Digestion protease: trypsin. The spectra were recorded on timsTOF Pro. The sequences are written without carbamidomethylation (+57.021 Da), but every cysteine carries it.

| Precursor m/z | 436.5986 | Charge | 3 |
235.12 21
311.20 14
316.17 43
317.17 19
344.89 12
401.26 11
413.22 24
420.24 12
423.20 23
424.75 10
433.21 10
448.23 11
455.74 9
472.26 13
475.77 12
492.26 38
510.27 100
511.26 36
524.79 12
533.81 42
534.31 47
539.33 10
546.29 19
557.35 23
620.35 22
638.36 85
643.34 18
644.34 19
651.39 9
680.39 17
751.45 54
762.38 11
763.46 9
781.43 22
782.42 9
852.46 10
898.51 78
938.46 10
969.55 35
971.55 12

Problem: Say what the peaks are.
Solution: 413.22 is y4+; 510.27 is y5+ +P; 638.36 is y6+ +K; 751.45 is y7+ +I; 898.51 is y8+ +F; 969.55 is y9+ +A; 533.81 is y10++ +P; 557.35 is b5+; 492.26 is y5-H2O+; 620.35 is y6-H2O+; 524.79 is y10-H2O++; 539.33 is b5-H2O+; 235.12 is int. PH; 420.24 is int. KPHG; 534.31 is y10++ isotope

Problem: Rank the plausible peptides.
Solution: LKPAFIKPHGTV
Match probability: 99%
Not ruled out: -

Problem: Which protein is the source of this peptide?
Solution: acetyl-CoA C-acyltransferase (EDS130_LOCUS17661, A0A815YG81, Adineta ricciae), residues 316 to 327.

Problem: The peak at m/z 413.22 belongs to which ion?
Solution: The signal at m/z 413.22 is annotated y4+: the last 4 residues (HGTV), charge 1+.

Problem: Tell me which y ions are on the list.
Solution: y4, y5, y6, y7, y8, y9 and y10.

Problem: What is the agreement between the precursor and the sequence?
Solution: That is an error of -1.7 ppm, since the calculated m/z is 436.5993.